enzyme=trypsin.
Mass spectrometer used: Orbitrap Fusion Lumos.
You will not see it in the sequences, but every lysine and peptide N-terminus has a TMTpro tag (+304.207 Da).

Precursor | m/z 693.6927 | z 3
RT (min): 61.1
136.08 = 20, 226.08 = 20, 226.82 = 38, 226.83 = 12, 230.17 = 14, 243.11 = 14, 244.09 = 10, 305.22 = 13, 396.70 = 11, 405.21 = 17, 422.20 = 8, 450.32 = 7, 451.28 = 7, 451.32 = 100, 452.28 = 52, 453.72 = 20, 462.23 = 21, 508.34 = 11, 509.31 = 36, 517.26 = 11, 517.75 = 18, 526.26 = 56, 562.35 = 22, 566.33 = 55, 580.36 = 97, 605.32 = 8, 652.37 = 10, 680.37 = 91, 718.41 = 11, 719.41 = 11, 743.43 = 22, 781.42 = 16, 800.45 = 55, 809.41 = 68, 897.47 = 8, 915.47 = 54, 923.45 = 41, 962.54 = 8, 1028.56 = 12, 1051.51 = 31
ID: FGGNENQLDGYEK 99%
Modified residues: only the fixed ones | Molecular formula: C79[13C]14H141N19[15N]4O30 | Explained intensity: 75% | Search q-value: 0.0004 | Neutral mass: 2078.056 Da
Annotated peaks:
m/z 451.32: y1
m/z 580.36: y2
m/z 743.43: y3
m/z 800.45: y4
m/z 915.47: y5
m/z 1028.56: y6
m/z 452.28: b1
m/z 509.31: b2
m/z 566.33: b3
m/z 680.37: b4
m/z 809.41: b5
m/z 923.45: b6
m/z 1051.51: b7
m/z 562.35: y2-H2O
m/z 897.47: y5-H2O
m/z 652.37: a4
m/z 781.42: a5
m/z 226.08: internal NE-H2O
m/z 243.11: internal NQ
m/z 244.09: internal NE
m/z 136.08: Imm-Y
m/z 305.22: cleaved tag